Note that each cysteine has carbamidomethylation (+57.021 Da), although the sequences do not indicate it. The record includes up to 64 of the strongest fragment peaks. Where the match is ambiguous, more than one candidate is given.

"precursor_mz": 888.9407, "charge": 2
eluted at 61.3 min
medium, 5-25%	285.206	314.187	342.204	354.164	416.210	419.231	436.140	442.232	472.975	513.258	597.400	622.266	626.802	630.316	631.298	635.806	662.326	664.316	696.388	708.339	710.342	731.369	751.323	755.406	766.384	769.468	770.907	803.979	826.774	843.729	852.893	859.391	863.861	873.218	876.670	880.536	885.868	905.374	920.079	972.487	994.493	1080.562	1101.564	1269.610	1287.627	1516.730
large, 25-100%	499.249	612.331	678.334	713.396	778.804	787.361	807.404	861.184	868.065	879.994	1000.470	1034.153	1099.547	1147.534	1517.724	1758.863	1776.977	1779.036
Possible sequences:
  AGLADAICDLVSTGATLE [75%]
Observed mass: 1775.867 Da
Explained peaks:
ion	m/z
y15-H2O	1517.724
b11	1099.547
b7	612.331
y7	678.334
b6	499.249
y11-H2O	1147.534
b10	1000.470
a10	972.487
b13-H2O	1269.610
b16	1516.730
b13	1287.627

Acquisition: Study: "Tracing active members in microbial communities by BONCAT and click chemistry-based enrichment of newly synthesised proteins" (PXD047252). Species listed for the study: Saccharomyces cerevisiae and Escherichia coli str. K-12 substr. W3110. Conditions of this sample: extract: newly synthesised protein eluate (amino acid-blocked streptavidin beads). Digestion of the proteins employed trypsin. Note that the instrument was Bruker Daltonics timsTOF series.